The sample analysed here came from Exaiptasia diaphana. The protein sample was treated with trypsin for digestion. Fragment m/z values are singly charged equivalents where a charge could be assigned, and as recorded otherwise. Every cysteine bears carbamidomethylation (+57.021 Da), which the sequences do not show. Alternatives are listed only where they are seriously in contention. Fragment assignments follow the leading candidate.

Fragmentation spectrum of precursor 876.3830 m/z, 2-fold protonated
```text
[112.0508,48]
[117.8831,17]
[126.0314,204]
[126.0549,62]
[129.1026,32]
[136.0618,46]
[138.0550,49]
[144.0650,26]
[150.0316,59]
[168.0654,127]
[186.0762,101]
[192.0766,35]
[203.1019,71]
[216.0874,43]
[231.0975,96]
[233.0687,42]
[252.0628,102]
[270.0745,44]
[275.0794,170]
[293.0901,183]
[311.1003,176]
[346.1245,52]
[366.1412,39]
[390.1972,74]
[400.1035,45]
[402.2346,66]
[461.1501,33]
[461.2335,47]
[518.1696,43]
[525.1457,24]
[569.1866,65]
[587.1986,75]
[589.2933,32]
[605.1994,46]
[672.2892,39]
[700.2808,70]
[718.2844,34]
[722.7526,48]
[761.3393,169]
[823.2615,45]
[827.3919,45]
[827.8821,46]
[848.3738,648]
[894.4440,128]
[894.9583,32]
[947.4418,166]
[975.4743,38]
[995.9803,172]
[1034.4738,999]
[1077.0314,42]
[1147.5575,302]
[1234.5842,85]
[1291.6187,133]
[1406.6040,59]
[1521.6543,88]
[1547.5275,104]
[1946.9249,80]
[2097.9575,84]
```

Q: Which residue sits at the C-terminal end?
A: Lysine, i.e. K.

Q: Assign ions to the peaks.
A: y1-H2O 129.1026, a2 203.1019, b2 231.0975, b3 346.1245, y4 390.1972, b4 461.1501, y5 461.2335, b5 518.1696, b6-H2O 587.1986, y6 589.2933, b6 605.1994, b7-H2O 700.2808, b7 718.2844, y8 761.3393, y9 848.3738, y10 947.4418, y11 1034.4738, y12 1147.5575, y13 1234.5842, y14 1291.6187, y16 1521.6543

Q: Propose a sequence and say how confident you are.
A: TEDDGSISVSGDQAGADK [99%]